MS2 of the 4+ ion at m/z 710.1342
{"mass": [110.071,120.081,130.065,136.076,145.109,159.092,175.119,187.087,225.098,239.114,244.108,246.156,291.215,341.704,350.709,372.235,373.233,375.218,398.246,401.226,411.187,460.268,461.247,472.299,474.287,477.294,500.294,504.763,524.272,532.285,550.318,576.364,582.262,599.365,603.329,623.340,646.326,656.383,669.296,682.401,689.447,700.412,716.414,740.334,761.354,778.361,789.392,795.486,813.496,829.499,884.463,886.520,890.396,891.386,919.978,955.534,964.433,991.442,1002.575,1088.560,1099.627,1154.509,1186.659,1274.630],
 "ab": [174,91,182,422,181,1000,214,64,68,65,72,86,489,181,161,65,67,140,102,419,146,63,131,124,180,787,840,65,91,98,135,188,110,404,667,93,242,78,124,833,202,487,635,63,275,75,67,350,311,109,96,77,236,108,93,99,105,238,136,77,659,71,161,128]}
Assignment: [+144.1021]-AGQVVTIWASGAGATHSPPTDLVWK[+144.1021] (99%)
Chemical formula: C124[13C]6H201N33[15N]2O36 | Monoisotopic mass: 2836.5115 Da | Bonds covered: 14 of 24 | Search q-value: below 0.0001 | Measured neutral mass: 2836.508 Da | Order not fixed by the main ion series: A1-Q3, S10-H16, P19-D21
Annotation: 159.092 Imm-W; 500.294 b4; 682.401 b6-H2O; 477.294 y2; 1099.627 y8; 291.215 y1; 700.412 b6; 401.226 b3; 599.365 b5; 795.486 b7-H2O; 813.496 b7; 689.447 y4; 576.364 y3; 145.109 intact tag; 110.071 Imm-H; 1186.659 y9; 411.187 int. PPTD; 1002.575 y7; 550.318 y8^2; 472.299 a4; 884.463 y16^2; 623.340 int. PPTDLV; 919.978 y17^2; 524.272 int. PPTDL; 225.098 int. HS; 373.233 a3; 239.114 int. TH; 460.268 y2-NH3

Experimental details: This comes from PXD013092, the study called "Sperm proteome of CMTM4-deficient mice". Origin (species): Mus musculus. Conditions of this sample: material: sperm; itraq mix: Cmtm4 knockout and wild type. Proteins were proteolysed with trypsin. These spectra were measured on Q Exactive.